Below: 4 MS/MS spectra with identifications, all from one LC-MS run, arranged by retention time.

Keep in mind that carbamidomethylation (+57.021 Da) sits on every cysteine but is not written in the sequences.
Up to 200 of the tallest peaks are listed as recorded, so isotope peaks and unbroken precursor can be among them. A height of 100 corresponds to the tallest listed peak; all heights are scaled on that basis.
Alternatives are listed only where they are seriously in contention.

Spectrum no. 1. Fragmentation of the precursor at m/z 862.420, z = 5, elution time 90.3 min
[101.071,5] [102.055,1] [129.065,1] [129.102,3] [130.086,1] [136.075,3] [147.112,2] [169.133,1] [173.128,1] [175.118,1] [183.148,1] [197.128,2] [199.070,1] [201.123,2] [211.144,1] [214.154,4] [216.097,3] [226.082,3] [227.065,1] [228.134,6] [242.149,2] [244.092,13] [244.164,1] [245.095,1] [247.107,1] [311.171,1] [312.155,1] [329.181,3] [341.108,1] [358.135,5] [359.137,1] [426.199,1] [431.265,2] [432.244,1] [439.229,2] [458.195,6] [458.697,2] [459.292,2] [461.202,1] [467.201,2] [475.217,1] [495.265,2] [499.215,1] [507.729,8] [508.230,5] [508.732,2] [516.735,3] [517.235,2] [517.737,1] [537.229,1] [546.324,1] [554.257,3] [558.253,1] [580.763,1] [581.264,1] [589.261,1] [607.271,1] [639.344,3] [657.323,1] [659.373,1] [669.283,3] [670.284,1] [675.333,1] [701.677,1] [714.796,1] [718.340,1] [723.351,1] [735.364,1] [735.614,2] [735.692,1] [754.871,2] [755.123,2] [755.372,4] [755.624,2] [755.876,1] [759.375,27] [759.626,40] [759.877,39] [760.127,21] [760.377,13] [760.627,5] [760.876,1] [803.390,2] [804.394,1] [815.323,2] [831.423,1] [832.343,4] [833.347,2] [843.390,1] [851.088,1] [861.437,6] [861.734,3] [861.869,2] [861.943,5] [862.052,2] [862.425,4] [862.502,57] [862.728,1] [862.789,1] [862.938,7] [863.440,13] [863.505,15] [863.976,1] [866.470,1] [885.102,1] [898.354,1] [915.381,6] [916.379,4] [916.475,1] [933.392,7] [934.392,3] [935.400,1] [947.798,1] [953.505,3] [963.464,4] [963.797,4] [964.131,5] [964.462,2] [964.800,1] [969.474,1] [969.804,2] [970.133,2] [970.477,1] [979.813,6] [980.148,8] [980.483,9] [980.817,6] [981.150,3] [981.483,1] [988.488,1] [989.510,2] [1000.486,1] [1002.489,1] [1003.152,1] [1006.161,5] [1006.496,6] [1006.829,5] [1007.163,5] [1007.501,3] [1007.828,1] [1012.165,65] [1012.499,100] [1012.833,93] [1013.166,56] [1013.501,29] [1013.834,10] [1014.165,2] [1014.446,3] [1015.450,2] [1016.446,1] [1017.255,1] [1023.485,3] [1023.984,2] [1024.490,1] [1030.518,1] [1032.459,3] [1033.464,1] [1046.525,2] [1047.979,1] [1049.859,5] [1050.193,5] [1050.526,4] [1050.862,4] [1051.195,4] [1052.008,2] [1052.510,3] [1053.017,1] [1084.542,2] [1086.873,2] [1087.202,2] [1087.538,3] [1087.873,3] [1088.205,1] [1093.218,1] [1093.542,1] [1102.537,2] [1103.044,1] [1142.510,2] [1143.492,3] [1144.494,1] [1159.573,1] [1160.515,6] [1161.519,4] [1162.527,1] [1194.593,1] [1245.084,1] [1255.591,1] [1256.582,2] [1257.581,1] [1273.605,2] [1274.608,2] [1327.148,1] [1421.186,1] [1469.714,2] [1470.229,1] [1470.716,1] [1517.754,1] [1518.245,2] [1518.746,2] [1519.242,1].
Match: NENPVDYTVQIPPSTTYAITPMKRPMEEDGEEKSPSKK isolated at M+1
Certainty: 90%
Formula: C186H296N48O65S2
Monoisotopic mass: 4306.0774 Da
Residues whose order the peaks leave open: N1-E2, P4-V5, P13-T16, A18-I19, P21-D29, G30-K33, P35-K37
Ions assigned: 101.071 Imm-Q, 102.055 Imm-E, 129.102 y1-H2O, 130.086 y1-NH3, 136.075 Imm-Y, 147.112 y1, 169.133 int PV-CO, 173.128 int TV-CO, 183.148 int IP-CO, 197.128 int PV, 201.123 int TV, 211.144 int IP, 214.154 int QI-CO, 216.097 a2, 226.082 b2-H2O, 227.065 b2-NH3, 228.134 int VQ, 242.149 int QI, 244.092 b2, 245.095 b2 iso1, 311.171 int NPV, 312.155 int PVD, 329.181 int TVQ, 341.108 b3-NH3, 358.135 b3, 359.137 b3 iso1, 426.199 int NPVD, 459.292 y4, 475.217 int PVDY, 495.265 y9²⁺, 537.229 b5-NH3, 546.324 y5, 554.257 b5, 669.283 b6, 670.284 b6 iso1, 675.333 int PVDYTV, 701.677 y18³⁺, 735.364 y19³⁺, 735.692 y19³⁺ iso1, 815.323 b7-NH3, 832.343 b7, 833.347 b7 iso1, 851.088 y22³⁺, 915.381 b8-H2O, 916.379 b8-H2O iso1, 933.392 b8, 934.392 b8 iso1, 935.400 b8 iso2, 979.813 y26³⁺, 980.148 y26³⁺ iso1, 980.483 y26³⁺ iso2, 980.817 y26³⁺ iso3, 1012.165 y27³⁺, 1012.499 y27³⁺ iso1, 1012.833 y27³⁺ iso2, 1013.166 y27³⁺ iso3, 1014.446 b9-H2O, 1015.450 b9-H2O iso1, 1016.446 b9-H2O iso2, 1032.459 b9, 1033.464 b9 iso1, 1049.859 y28³⁺, 1050.193 y28³⁺ iso1, 1050.526 y28³⁺ iso2, 1050.862 y28³⁺ iso3, 1052.008 y18²⁺, 1052.510 y18²⁺ iso1, 1053.017 y18²⁺ iso2, 1102.537 y19²⁺, 1103.044 y19²⁺ iso1, 1142.510 b10-H2O, 1143.492 b10-NH3, 1144.494 b10-NH3 iso1, 1160.515 b10, 1161.519 b10 iso1, 1162.527 b10 iso2, 1194.593 y21²⁺, 1255.591 b11-H2O, 1256.582 b11-NH3, 1257.581 b11-NH3 iso1, 1273.605 b11, 1274.608 b11 iso1, 1517.754 y27²⁺, 1518.245 y27²⁺ iso1, 1518.746 y27²⁺ iso2, 1519.242 y27²⁺ iso3

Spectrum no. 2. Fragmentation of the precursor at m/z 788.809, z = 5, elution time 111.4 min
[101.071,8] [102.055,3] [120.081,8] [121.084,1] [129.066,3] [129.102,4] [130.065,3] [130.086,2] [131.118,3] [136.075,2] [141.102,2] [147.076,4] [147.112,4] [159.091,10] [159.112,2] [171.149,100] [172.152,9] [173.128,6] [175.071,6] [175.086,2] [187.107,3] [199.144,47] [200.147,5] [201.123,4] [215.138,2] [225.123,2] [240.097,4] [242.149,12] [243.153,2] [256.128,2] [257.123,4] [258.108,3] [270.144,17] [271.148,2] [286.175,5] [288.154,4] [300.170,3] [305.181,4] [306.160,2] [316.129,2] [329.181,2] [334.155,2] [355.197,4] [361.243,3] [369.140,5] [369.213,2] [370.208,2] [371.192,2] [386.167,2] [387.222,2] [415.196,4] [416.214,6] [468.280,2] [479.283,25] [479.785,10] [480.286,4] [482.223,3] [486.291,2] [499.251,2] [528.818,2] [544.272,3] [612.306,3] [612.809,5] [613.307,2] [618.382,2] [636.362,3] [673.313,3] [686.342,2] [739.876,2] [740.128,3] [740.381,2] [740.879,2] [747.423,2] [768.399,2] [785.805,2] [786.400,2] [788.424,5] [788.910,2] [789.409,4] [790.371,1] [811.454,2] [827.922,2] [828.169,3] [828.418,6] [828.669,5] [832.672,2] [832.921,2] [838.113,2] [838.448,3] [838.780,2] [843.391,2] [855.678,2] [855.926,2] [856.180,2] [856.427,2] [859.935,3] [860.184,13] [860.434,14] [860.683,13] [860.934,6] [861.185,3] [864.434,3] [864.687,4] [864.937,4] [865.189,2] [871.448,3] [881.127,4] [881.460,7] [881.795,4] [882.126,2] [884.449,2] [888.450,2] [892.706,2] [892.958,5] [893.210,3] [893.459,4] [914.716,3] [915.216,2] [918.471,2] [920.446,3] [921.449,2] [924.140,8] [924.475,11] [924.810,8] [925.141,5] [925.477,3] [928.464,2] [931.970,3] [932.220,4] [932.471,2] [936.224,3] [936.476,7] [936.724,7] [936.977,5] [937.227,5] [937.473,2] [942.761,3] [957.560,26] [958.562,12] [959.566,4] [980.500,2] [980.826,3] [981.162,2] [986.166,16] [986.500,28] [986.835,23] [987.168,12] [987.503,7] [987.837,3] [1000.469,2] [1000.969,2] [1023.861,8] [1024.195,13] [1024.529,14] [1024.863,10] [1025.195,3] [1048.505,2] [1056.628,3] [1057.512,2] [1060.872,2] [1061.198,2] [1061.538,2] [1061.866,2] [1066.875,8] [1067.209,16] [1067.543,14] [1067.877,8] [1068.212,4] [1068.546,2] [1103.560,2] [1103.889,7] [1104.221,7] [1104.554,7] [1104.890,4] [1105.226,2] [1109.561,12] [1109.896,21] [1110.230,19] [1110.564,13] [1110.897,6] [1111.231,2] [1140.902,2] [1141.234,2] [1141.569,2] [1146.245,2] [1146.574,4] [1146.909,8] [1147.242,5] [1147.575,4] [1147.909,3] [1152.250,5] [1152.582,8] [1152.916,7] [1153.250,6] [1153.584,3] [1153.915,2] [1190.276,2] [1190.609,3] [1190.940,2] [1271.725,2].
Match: VVSSLQQEIWEEEDLNRKEIQDSQVPLEKETLK
Certainty: 99%
Formula: C171H279N45O61
Monoisotopic mass: 3939.0113 Da
Residues whose order the peaks leave open: S4-L5, E13-D22, S23-Q24, P26-L27, K29-E30, T31-L32
Ions assigned: 101.071 Imm-Q, 102.055 Imm-E, 129.102 y1-H2O, 130.086 y1-NH3, 147.076 int SS-CO, 147.112 y1, 159.091 Imm-W, 159.112 int VS-CO, 171.149 a2, 172.152 a2 iso1, 173.128 int SL-CO, 175.071 int SS, 187.107 int VS, 199.144 b2, 200.147 b2 iso1, 201.123 int SL, 215.138 int TL, 240.097 int QE-H2O, 242.149 int LQ, 243.153 int LQ iso1, 257.123 int QQ, 258.108 int QE, 270.144 int SSL-H2O, 271.148 int SSL-H2O iso1, 286.175 b3, 288.154 int SSL, 300.170 int IW, 316.129 int WE, 329.181 int SLQ, 355.197 b4-H2O, 361.243 y3, 370.208 int LQQ, 371.192 int QEI, 386.167 int QQE, 387.222 int VSSL, 416.214 int SSLQ, 468.280 b5-H2O, 479.283 y8²⁺, 479.785 y8²⁺ iso1, 480.286 y8²⁺ iso2, 486.291 b5, 499.251 int LQQE, 528.818 y9²⁺, 618.382 y5, 636.362 y11²⁺, 747.423 y6, 838.113 y21³⁺, 838.448 y21³⁺ iso1, 838.780 y21³⁺ iso2, 871.448 b8, 881.127 y22³⁺, 881.460 y22³⁺ iso1, 881.795 y22³⁺ iso2, 882.126 y22³⁺ iso3, 924.140 y23³⁺, 924.475 y23³⁺ iso1, 924.810 y23³⁺ iso2, 925.141 y23³⁺ iso3, 957.560 y8, 958.562 y8 iso1, 959.566 y8 iso2, 986.166 y24³⁺, 986.500 y24³⁺ iso1, 986.835 y24³⁺ iso2, 987.168 y24³⁺ iso3, 1023.861 y25³⁺, 1024.195 y25³⁺ iso1, 1024.529 y25³⁺ iso2, 1024.863 y25³⁺ iso3, 1056.628 y9, 1066.875 y26³⁺, 1067.209 y26³⁺ iso1, 1067.543 y26³⁺ iso2, 1067.877 y26³⁺ iso3, 1109.561 y27³⁺, 1109.896 y27³⁺ iso1, 1110.230 y27³⁺ iso2, 1110.564 y27³⁺ iso3, 1152.250 y28³⁺, 1152.582 y28³⁺ iso1, 1152.916 y28³⁺ iso2, 1153.250 y28³⁺ iso3, 1271.725 y11

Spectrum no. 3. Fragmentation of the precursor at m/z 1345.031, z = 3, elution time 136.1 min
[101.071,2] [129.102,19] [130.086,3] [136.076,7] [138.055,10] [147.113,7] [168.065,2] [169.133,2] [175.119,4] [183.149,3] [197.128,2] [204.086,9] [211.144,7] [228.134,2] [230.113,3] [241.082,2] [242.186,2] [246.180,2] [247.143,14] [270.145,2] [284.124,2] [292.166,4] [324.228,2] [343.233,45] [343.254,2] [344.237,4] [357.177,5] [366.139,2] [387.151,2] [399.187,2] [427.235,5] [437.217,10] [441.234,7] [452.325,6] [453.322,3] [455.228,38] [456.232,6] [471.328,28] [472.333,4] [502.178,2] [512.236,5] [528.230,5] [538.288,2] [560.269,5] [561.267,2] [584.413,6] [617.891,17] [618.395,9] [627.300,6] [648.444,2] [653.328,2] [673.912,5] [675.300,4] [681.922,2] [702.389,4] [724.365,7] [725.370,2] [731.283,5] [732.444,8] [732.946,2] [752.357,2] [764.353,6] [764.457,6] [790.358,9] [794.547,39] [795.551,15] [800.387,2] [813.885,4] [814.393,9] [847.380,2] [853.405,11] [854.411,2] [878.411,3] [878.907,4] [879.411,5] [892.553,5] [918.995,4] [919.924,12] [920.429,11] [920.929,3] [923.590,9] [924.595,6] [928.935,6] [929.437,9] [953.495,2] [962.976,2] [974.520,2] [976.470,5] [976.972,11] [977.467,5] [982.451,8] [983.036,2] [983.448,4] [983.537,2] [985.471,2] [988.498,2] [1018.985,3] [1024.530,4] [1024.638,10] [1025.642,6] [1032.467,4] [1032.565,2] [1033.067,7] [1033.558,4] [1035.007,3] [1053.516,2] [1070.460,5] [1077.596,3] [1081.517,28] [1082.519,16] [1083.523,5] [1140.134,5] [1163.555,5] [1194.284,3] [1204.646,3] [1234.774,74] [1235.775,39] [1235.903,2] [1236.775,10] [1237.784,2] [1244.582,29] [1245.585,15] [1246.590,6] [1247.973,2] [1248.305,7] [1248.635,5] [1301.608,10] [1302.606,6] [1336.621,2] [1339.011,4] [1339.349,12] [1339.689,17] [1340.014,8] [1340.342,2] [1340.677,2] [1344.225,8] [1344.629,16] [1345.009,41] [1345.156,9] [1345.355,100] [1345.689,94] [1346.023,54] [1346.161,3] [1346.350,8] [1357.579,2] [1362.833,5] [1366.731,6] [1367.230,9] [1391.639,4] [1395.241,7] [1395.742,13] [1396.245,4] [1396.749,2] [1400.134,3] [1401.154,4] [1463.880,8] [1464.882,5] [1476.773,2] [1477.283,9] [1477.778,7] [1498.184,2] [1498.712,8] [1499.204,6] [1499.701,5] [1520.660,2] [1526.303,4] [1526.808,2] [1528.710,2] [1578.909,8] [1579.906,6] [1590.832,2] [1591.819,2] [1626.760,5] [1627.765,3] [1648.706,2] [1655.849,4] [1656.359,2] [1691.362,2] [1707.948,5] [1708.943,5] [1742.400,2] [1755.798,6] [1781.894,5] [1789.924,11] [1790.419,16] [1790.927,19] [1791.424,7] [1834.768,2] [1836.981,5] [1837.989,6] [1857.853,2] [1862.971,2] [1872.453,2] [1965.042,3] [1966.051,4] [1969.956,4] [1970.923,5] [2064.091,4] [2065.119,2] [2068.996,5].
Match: KYYPTAEEVYGPEVETIVQEEDTQPLTEPIIKPVK
Certainty: 90%
Formula: C184H286N40O61
Monoisotopic mass: 4032.0507 Da
Residues whose order the peaks leave open: K1-Y2, P4-T5, P12-E13, P25-L26, P29-I30
Ions assigned: 101.071 Imm-Q, 129.102 y1-H2O, 130.086 y1-NH3, 136.076 Imm-Y, 147.113 y1, 169.133 int PV-CO, 183.149 int PL-CO, 197.128 int PV, 211.144 int PL, 228.134 int VQ, 230.113 int TQ, 242.186 int IK, 246.180 y2, 270.145 int PTA, 284.124 int GPE, 292.166 b2, 324.228 int PII, 343.233 y3, 344.237 y3 iso1, 357.177 int VQE, 387.151 int QEE, 399.187 int PTAE, 427.235 a3, 437.217 b3-H2O, 441.234 int PLTE, 452.325 int PIIK, 455.228 b3, 456.232 b3 iso1, 471.328 y4, 472.333 y4 iso1, 502.178 int QEED, 528.230 int PTAEE, 538.288 int PLTEP, 584.413 y5, 617.891 y11²⁺, 618.395 y11²⁺ iso1, 627.300 int PTAEEV, 648.444 int PIIKPV, 653.328 b5, 681.922 y12²⁺, 724.365 b6, 725.370 b6 iso1, 732.444 y13²⁺, 732.946 y13²⁺ iso1, 764.353 b13²⁺, 794.547 y7, 795.551 y7 iso1, 813.885 b14²⁺, 853.405 b7, 854.411 b7 iso1, 878.411 b15²⁺, 878.907 b15²⁺ iso1, 879.411 b15²⁺ iso2, 918.995 y16²⁺, 919.924 b16-H2O²⁺, 920.429 b16-H2O²⁺ iso1, 920.929 b16-H2O²⁺ iso2, 923.590 y8, 924.595 y8 iso1, 928.935 b16²⁺, 929.437 b16²⁺ iso1, 974.520 y17-NH3²⁺, 976.470 b17-H2O²⁺, 976.972 b17-H2O²⁺ iso1, 977.467 b17-H2O²⁺ iso2, 982.451 b8, 983.036 y17²⁺, 983.448 b8 iso1, 983.537 y17²⁺ iso1, 985.471 b17²⁺, 1024.638 y9, 1025.642 y9 iso1, 1032.565 y18²⁺, 1035.007 b18²⁺, 1053.516 a9, 1081.517 b9, 1082.519 b9 iso1, 1083.523 b9 iso2, 1163.555 b20²⁺, 1234.774 y11, 1235.775 y11 iso1, 1236.775 y11 iso2, 1237.784 y11 iso3, 1244.582 b10, 1245.585 b10 iso1, 1246.590 b10 iso2, 1247.973 y33³⁺, 1248.305 y33³⁺ iso1, 1248.635 y33³⁺ iso2, 1301.608 b11, 1302.606 b11 iso1, 1339.011 parent-H2O³⁺, 1339.349 parent-NH3³⁺, 1339.689 parent-NH3³⁺ iso1, 1340.014 parent-NH3³⁺ iso2, 1340.342 parent-NH3³⁺ iso3, 1362.833 y12, 1366.731 y24²⁺, 1367.230 y24²⁺ iso1, 1391.639 b24-NH3²⁺, 1395.241 y25²⁺, 1395.742 y25²⁺ iso1, 1396.245 y25²⁺ iso2, 1396.749 y25²⁺ iso3, 1400.134 b24²⁺, 1463.880 y13, 1464.882 y13 iso1, 1476.773 y26²⁺, 1526.303 y27²⁺, 1526.808 y27²⁺ iso1, 1578.909 y14, 1579.906 y14 iso1, 1590.832 y28²⁺, 1626.760 b14, 1627.765 b14 iso1, 1707.948 y15, 1708.943 y15 iso1, 1755.798 b15, 1789.924 y32²⁺, 1790.419 y32²⁺ iso1, 1790.927 y32²⁺ iso2, 1791.424 y32²⁺ iso3, 1836.981 y16, 1837.989 y16 iso1, 1965.042 y17, 1966.051 y17 iso1, 2068.996 b18

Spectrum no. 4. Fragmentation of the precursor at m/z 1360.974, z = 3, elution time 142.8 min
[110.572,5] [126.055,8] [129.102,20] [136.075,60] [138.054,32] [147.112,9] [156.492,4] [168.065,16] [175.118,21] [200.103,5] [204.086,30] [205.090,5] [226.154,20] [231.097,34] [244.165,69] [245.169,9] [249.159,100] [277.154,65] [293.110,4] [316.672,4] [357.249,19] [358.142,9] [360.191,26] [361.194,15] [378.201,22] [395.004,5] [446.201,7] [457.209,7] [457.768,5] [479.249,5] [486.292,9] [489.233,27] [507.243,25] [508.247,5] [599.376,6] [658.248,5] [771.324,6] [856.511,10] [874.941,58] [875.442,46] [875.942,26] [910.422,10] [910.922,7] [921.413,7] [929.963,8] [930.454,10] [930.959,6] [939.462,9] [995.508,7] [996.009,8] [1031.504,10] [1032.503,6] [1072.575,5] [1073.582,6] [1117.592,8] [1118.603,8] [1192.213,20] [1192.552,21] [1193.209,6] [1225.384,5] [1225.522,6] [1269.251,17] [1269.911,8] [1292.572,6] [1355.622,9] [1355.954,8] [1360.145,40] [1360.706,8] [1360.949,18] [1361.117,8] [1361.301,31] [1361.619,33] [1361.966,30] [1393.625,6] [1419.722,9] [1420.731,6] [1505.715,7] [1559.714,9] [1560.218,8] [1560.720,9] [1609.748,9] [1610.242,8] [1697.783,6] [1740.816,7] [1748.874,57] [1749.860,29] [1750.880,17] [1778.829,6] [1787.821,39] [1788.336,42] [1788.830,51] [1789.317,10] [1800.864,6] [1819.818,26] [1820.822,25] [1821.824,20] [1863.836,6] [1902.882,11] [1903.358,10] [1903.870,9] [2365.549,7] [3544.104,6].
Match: YITEPEMVFEEHEVNEDIQPMTAFESEKEIELPK
Certainty: 90%
Formula: C181H274N40O63S2
Monoisotopic mass: 4079.8908 Da
Residues whose order the peaks leave open: Y1-I2, P5-V8, F9-D17, I18-Q19, P20-T22, A23-E27, K28-E29
Ions assigned: 129.102 y1-H2O, 136.075 Imm-Y, 147.112 y1, 226.154 y2-H2O, 231.097 int TE, 244.165 y2, 245.169 y2 iso1, 249.159 a2, 277.154 b2, 357.249 y3, 358.142 int PEM, 360.191 b3-H2O, 378.201 b3, 457.209 int PEMV, 479.249 a4, 486.292 y4, 489.233 b4-H2O, 507.243 b4, 508.247 b4 iso1, 599.376 y5, 856.511 y7, 874.941 y15²⁺, 875.442 y15²⁺ iso1, 875.942 y15²⁺ iso2, 929.963 y16-H2O²⁺, 930.454 y16-NH3²⁺, 930.959 y16-NH3²⁺ iso1, 995.508 y17²⁺, 996.009 y17²⁺ iso1, 1419.722 y12, 1420.731 y12 iso1, 1559.714 y26²⁺, 1560.218 y26²⁺ iso1, 1560.720 y26²⁺ iso2, 1748.874 y15, 1778.829 y30-H2O²⁺, 1787.821 y30²⁺, 1788.336 y30²⁺ iso1, 1788.830 y30²⁺ iso2, 1789.317 y30²⁺ iso3, 1902.882 y32²⁺

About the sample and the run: This sample is of Homo sapiens origin. The proteins underwent trypsin digestion. MS/MS fragmentation: HCD.